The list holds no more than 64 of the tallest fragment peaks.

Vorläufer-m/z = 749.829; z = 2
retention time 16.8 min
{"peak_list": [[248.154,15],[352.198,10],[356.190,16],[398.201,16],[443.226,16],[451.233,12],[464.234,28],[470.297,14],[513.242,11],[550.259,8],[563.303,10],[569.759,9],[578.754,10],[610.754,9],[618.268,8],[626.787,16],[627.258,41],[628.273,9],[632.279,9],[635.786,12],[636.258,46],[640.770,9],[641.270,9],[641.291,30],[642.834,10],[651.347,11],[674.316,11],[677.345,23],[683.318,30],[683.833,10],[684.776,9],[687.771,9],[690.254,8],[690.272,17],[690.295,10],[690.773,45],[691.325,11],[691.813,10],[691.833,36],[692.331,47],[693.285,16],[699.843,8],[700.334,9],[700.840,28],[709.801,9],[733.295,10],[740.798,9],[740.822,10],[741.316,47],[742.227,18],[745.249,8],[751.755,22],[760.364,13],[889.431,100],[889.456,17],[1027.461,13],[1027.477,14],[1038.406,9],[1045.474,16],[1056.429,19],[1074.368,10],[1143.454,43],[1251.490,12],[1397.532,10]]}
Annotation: {"464.23": "y4", "563.30": "y5", "677.35": "y6", "889.43": "y8", "1056.43": "y9", "1143.45": "y10", "636.26": "y11^2", "693.29": "y12^2", "356.19": "b3", "443.23": "b4", "1251.49": "b11", "1038.41": "y9-H2O", "1045.47": "y10-H3PO4", "627.26": "y11-H2O^2", "684.78": "y12-NH3^2", "690.25": "b6-NH3", "700.84": "prec-H3PO4^2", "740.82": "prec-H2O^2", "741.32": "prec-NH3^2"}
Match: LNQSS[Phospho]PDNVTDTK
How sure: 99%
Could also be: none
Modifications: phosphorylation on S5 | Intensity explained: 44% | Bond coverage: 9 of 12 | Source protein: Calmodulin-regulated spectrin-associated protein 2 (CAMSAP2, Q08AD1) | Protein positions: 595-607 | Neutral mass: 1497.643 Da

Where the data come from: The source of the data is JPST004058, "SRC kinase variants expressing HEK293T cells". In terms of species, the sample is from Homo sapiens. Lysate digested with EasyPep Mini kit; phosphopeptides enriched with High-Select TiO2 kit; LC-MS/MS. Recorded for this sample: strain: HEK293T; material: cell lysate; extract: TiO2 phosphopeptide enrichment. Digestion enzyme: trypsin.